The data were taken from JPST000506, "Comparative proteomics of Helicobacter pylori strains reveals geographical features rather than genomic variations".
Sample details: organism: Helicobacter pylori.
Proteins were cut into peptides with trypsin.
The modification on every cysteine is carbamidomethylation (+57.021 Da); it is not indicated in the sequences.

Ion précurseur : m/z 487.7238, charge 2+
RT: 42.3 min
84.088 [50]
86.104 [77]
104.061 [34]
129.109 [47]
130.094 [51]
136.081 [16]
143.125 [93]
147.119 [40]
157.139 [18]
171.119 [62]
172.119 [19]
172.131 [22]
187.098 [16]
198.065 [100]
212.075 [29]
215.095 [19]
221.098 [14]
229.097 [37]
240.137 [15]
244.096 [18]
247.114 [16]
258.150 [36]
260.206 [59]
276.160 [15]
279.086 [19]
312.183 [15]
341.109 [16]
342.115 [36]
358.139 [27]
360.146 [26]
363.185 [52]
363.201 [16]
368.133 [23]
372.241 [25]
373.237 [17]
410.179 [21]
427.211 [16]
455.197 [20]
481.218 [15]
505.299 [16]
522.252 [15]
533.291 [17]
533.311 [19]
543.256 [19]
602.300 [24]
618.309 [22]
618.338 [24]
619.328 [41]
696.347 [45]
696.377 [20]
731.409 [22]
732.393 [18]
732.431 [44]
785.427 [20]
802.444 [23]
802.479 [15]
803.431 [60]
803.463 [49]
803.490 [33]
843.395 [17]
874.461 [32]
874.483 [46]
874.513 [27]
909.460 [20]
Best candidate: MM(ox)YGISEK
P(correct): 0.75
Alternatives: M(ox)MYGISEK (0.15)
Peak identities (best match): 276.160 (y2); 363.185 (y3); 533.291 (y5); 696.347 (y6); 843.395 (y7); 279.086 (b2)